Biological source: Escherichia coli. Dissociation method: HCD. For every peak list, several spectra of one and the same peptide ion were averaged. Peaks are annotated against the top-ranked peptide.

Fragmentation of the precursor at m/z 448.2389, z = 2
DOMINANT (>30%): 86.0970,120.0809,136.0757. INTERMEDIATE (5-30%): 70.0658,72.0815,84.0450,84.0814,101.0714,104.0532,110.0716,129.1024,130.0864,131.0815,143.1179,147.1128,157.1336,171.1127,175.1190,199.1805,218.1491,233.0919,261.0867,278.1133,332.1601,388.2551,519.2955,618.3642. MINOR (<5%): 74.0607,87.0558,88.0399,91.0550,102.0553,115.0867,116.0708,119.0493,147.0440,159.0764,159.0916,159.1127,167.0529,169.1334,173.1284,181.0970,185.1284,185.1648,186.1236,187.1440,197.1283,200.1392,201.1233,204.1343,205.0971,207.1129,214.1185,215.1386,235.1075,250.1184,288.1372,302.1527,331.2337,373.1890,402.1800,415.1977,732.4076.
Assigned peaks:
y1 147.11
y2 218.15
y3 331.23
y4 388.26
y5 519.30
y6 618.36
y7 732.41
b2 278.11
y1-H2O 129.10
y1-NH3 130.09
y2-H2O 200.14
y2-NH3 201.12
b2-NH3 261.09
a2 250.12
GL-CO internal 143.12
LA-CO internal 157.13
GL internal 171.11
LA internal 185.13
NV-CO internal 186.12
NV internal 214.12
VMG internal 288.14
MGL internal 302.15
MGLA internal 373.19
NVMG internal 402.18
imm V 72.08
imm K-NH3 84.08
imm L/I 86.10
imm N 87.06
imm M 104.05
imm Y 136.08
Possible sequences:
- YNVMGLAK 0.99
Molecular formula: C40H66N10O11S
Monoisotopic mass: 894.4633 Da
Order taken from the database: none